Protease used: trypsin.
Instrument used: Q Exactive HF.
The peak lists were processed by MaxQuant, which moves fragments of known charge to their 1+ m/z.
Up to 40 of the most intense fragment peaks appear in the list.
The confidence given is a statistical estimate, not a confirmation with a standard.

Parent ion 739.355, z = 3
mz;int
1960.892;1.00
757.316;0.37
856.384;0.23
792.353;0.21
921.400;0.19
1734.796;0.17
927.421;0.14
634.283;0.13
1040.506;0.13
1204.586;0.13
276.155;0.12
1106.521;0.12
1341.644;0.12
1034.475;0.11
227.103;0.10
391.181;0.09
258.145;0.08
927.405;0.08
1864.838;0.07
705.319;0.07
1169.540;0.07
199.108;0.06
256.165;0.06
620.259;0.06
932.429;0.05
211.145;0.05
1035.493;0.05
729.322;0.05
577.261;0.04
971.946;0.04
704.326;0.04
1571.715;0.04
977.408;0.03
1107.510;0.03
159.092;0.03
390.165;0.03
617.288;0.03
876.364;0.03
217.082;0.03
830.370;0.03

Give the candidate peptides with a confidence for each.
AALPEYTEHVALESAGWDEK
Certainty: near certain

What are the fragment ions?
1960.892 -> y17, 757.316 -> PEYTEH internal, 792.353 -> y7, 921.400 -> y8, 1734.796 -> y15, 634.283 -> y5, 1204.586 -> y11, 276.155 -> y2, 1341.644 -> y12, 1034.475 -> y9, 227.103 -> PE internal, 391.181 -> y3, 258.145 -> y2-H2O, 705.319 -> y6, 199.108 -> PE-CO internal, 256.165 -> b3, 620.259 -> PEYTE internal, 932.429 -> y16^2+, 211.145 -> LP internal, 577.261 -> y4, 971.946 -> y17-H2O^2+, 159.092 -> Imm-W, 390.165 -> PEY internal, 217.082 -> ES internal